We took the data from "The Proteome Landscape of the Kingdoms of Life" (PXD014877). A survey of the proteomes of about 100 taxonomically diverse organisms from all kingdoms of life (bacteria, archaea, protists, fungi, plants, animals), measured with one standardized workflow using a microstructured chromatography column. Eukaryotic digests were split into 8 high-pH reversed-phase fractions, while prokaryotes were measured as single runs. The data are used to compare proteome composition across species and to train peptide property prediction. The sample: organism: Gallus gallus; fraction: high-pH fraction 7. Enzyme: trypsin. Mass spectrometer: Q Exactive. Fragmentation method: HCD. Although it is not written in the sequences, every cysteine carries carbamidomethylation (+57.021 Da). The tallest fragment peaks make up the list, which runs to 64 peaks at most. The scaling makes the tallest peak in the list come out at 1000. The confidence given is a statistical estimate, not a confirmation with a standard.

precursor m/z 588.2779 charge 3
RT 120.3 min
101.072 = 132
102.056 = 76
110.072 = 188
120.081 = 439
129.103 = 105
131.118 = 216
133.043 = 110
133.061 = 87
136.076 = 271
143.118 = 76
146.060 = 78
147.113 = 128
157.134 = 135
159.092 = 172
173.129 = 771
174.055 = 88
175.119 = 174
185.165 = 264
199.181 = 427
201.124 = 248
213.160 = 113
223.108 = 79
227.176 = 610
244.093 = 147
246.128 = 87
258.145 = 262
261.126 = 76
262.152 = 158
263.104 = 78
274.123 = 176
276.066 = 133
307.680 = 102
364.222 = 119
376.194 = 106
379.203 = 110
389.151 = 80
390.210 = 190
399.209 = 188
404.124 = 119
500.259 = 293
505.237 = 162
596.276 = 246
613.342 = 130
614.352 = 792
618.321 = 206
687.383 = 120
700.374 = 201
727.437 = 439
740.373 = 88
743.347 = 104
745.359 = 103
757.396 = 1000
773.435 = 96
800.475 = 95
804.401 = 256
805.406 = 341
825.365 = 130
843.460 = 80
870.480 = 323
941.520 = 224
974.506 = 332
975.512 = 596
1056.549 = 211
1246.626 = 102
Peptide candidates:
#1 ICDQW[Trp->Kynurenin]DALGSLTHSR, probability 0.90
Modifications: oxidation to kynurenine on W5
Theoretical neutral mass: 1761.8104 Da
Precursor error: +0.8 ppm
Explained intensity: 35%
Cleavages seen: 14 of 14
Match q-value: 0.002
Measured neutral mass: 1761.812 Da
Residues the ladder does not order: none
Matched peaks: 101.072 (Imm-Q), 110.072 (Imm-H), 133.043 (Imm-C(cam)), 159.092 (Imm-W), 175.119 (y1), 246.128 (a2), 258.145 (internal LGS), 262.152 (y2), 274.123 (b2), 379.203 (y7²⁺), 389.151 (b3), 399.209 (y3), 404.124 (internal CDQ), 500.259 (y4), 613.342 (y5), 700.374 (y6), 740.373 (y7-NH3), 745.359 (y13²⁺), 757.396 (y7), 825.365 (y14²⁺), 870.480 (y8), 941.520 (y9), 1056.549 (y10), 1246.626 (y11)